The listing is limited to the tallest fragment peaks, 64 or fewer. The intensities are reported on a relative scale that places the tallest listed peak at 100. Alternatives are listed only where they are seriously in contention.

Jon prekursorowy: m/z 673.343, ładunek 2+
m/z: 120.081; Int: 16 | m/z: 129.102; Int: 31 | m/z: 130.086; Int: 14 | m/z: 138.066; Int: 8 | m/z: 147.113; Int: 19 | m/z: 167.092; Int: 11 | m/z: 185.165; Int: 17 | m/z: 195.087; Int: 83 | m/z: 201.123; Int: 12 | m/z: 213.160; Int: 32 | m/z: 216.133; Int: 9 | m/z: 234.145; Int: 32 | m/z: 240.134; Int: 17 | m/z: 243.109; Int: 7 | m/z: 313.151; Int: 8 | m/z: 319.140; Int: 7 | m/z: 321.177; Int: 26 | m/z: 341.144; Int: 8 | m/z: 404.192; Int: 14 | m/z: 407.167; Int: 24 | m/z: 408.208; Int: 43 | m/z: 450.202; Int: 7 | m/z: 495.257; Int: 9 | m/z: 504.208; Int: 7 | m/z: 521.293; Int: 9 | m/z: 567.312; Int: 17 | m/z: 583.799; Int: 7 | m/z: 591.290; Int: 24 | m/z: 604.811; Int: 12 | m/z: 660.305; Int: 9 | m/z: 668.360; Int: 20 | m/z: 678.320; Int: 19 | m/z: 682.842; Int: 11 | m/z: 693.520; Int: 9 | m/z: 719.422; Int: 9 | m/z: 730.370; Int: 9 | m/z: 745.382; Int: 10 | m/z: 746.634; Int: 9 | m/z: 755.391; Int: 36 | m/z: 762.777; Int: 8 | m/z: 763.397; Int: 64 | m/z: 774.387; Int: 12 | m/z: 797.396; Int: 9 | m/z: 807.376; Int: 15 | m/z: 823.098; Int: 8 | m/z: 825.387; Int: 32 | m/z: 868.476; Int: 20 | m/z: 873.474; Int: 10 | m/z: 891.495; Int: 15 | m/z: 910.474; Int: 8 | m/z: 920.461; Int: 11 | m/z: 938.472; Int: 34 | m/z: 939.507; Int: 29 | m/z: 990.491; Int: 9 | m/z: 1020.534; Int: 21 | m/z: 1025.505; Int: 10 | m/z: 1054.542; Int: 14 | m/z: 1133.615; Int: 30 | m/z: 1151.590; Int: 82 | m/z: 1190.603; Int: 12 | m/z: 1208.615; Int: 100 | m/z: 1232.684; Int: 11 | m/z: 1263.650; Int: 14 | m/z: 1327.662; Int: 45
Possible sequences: {"HGPDALSFISSSK": "99%"}
Modifications: none
Molecular formula: C59H92N16O20
Monoisotopic mass: 1344.6674 Da
Matched intensity: 66%
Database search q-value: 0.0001
Measured neutral mass: 1344.671 Da
Fragment assignments: [(120.081, "imm F"), (129.102, "y1-H2O"), (130.086, "y1-NH3"), (147.113, "y1"), (167.092, "a2"), (195.087, "b2"), (201.123, "LS internal"), (216.133, "y2-H2O"), (234.145, "y2"), (321.177, "y3"), (341.144, "GPDA internal"), (404.192, "b8-H2O(2+)"), (407.167, "b4"), (408.208, "y4"), (521.293, "y5"), (591.290, "b6"), (604.811, "y12(2+)"), (660.305, "b7-H2O"), (668.360, "y6"), (678.320, "b7"), (755.391, "y7"), (797.396, "a8"), (807.376, "b8-H2O"), (825.387, "b8"), (868.476, "y8"), (910.474, "a9"), (920.461, "b9-H2O"), (938.472, "b9"), (939.507, "y9"), (1025.505, "b10"), (1054.542, "y10"), (1151.590, "y11"), (1190.603, "y12-H2O"), (1208.615, "y12")]

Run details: The sample originates from Staphylococcus aureus. Sample details: extract: insoluble protein fraction, trypsin digest. Proteins were subjected to digestion with trypsin. Data were collected on Q Exactive.